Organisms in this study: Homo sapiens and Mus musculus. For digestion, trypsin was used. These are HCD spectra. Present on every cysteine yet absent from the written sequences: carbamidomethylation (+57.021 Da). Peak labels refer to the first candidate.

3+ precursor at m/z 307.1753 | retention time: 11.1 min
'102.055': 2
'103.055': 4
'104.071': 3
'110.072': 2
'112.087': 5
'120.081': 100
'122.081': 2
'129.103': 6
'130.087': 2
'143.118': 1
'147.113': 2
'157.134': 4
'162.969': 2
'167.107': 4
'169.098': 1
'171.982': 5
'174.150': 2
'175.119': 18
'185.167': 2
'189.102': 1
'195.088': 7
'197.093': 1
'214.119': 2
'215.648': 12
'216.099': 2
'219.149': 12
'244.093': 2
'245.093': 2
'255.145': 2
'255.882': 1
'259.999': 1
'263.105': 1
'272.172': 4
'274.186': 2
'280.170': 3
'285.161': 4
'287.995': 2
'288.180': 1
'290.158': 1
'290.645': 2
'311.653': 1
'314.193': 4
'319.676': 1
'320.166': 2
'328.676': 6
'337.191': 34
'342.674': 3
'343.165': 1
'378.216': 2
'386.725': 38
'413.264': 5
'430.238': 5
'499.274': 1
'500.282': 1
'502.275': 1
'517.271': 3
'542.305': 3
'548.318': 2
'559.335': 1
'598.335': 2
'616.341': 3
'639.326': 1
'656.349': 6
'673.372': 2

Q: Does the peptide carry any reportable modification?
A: No reportable modification.

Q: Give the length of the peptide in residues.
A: Length: 7 residues.

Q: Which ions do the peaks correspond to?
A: 102.055 is imm(E), 112.087 is imm(R-NH3), 120.081 is imm(F), 175.119 is y1, 214.119 is internal-VN, 215.648 is y3++, 216.099 is internal-NE-CO, 219.149 is a2, 244.093 is internal-NE, 280.170 is y4++, 314.193 is y2-NH3, 328.676 is y5-NH3++, 337.191 is y5++, 378.216 is y6-NH3++, 386.725 is y6++, 413.264 is y3-NH3, 542.305 is y4-NH3, 559.335 is y4, 656.349 is y5-NH3, 673.372 is y5

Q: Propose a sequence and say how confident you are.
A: FVNEVRR
Confidence in the match: 0.99

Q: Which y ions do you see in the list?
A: y1, y3, y4, y5 and y6.

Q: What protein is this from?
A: V-type proton ATPase 116 kDa subunit a 1 (ATP6V0A1, Q93050, Homo sapiens), residues 51 to 57 (not unique: other genes encoding it, 3).